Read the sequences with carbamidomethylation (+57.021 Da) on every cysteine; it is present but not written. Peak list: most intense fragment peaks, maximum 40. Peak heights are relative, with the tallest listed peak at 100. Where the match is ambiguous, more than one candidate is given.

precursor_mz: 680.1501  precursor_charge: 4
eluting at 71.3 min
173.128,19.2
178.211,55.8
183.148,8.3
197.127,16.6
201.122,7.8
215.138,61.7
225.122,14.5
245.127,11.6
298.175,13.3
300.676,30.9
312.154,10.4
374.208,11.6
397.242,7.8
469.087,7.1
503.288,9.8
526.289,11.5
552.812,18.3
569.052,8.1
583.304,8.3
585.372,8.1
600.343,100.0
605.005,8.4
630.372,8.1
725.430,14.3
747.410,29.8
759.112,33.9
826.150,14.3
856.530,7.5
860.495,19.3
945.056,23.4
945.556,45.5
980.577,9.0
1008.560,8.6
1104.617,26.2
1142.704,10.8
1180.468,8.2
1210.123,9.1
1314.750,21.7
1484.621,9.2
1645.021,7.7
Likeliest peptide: ELSLTTLAPHLVKPLPFLFPLTNR
How sure: 0.90
Modified residues: none
Formula: C130H209N31O32
Monoisotopic mass: 2716.5680 Da
Error: +1.2 ppm
Share of listed intensity explained: 71%
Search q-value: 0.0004
Source protein: Glycerol-3-phosphate dehydrogenase (MSMEG_1736, A0QT70)
Location: 100-123
Order taken from the database: E1-L4, T6-L7, P9-K13, P14-L15, P16-F17, L21-R24
Interpreted peaks:
173.128,19.2 (internal LS-CO)
178.211,55.8 (?)
183.148,8.3 (?)
197.127,16.6 (?)
201.122,7.8 (internal LS)
215.138,61.7 (a(2))
225.122,14.5 (b(2)-H2O)
245.127,11.6 (internal PF)
298.175,13.3 (?)
300.676,30.9 (y(5) 2+)
312.154,10.4 (b(3)-H2O)
374.208,11.6 (y(6) 2+)
397.242,7.8 (?)
469.087,7.1 (?)
503.288,9.8 (y(4))
526.289,11.5 (b(5)-H2O)
552.812,18.3 (y(9) 2+)
569.052,8.1 (?)
583.304,8.3 (?)
585.372,8.1 (?)
600.343,100.0 (y(5))
605.005,8.4 (?)
630.372,8.1 (y(16) 3+)
725.430,14.3 (y(19) 3+)
747.410,29.8 (y(6))
759.112,33.9 (y(20) 3+)
826.150,14.3 (?)
856.530,7.5 (?)
860.495,19.3 (y(7))
945.056,23.4 (y(16) 2+)
945.556,45.5 (y(16) 2+ M+1)
980.577,9.0 (y(17) 2+)
1008.560,8.6 (?)
1104.617,26.2 (y(9))
1142.704,10.8 (?)
1180.468,8.2 (?)
1210.123,9.1 (?)
1314.750,21.7 (y(11))
1484.621,9.2 (?)
1645.021,7.7 (?)

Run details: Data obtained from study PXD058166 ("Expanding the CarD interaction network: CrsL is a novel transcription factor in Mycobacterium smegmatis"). The sample comes from Mycolicibacterium smegmatis. Experimental condition: material: cells; genotype: CarD-FLAG; treatment: anhydrotetracycline induction; dose: 1 ng/mL anhydrotetracycline; time: stationary phase (24 h); medium: Middlebrook 7H9 with 0.2% glycerol and 0.05% Tween 80; extract: anti-FLAG immunoprecipitation eluate. Cleaved with trypsin. Spectra from Orbitrap Fusion Lumos, fragmentation method HCD.